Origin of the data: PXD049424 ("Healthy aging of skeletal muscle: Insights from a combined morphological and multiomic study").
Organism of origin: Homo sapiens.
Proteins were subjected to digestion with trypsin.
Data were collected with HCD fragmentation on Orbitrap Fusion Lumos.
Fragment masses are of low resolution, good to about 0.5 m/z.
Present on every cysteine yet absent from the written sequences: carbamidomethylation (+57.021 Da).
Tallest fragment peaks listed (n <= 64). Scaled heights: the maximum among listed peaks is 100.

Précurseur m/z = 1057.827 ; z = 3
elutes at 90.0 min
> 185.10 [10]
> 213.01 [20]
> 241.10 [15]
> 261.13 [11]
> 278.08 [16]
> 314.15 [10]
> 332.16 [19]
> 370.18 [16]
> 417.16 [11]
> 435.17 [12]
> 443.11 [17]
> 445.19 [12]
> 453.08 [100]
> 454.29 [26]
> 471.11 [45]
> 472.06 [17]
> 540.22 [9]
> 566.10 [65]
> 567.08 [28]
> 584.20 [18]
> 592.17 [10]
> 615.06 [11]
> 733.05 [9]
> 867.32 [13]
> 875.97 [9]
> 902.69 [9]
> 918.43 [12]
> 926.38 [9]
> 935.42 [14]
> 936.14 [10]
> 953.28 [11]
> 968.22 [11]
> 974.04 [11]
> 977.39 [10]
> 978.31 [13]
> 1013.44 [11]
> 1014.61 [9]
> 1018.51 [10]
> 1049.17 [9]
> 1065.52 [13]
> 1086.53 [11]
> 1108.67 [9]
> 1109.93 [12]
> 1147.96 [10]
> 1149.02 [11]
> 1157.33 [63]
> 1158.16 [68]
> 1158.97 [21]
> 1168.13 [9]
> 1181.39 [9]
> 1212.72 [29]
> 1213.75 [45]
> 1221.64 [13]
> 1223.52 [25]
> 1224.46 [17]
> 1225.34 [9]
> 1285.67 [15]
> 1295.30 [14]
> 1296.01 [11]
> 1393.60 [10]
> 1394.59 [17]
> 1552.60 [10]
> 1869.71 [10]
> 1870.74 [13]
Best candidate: no reliable match